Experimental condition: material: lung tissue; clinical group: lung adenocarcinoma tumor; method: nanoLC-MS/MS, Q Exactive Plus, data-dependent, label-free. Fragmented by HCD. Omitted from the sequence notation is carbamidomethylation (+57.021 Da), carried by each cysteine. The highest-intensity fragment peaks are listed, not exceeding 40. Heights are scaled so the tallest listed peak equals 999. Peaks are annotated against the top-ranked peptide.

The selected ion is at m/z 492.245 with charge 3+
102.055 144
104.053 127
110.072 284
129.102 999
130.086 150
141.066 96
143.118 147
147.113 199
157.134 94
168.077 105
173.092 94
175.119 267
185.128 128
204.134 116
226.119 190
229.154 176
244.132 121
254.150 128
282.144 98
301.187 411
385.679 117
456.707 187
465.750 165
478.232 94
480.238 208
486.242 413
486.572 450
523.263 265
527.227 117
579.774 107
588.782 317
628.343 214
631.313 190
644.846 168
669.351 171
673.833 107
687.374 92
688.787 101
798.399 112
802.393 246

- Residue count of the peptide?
  Number of residues: 13.

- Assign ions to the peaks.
  y1+ at 147.11, y2+ at 204.13, y3+ at 301.19, y6+ at 687.37, y7+ at 802.39, y8++ at 465.75, y9++ at 523.26, y10++ at 588.78, y12++ at 673.83, y1-H2O+ at 129.10, y1-NH3+ at 130.09, y6-H2O+ at 669.35, y10-H2O++ at 579.77, b2-H2O+ at 168.08, b3-NH3+ at 282.14, b5-H2O+ at 527.23, b7-H2O++ at 385.68, precursor-H2O+++ at 486.24, precursor-NH3+++ at 486.57, immonium E at 102.06, immonium M at 104.05

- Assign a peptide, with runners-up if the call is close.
  1. QGIMDKDEEKPGK (firm)

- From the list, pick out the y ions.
  y1, y2, y3, y6, y7, y8, y9, y10 and y12.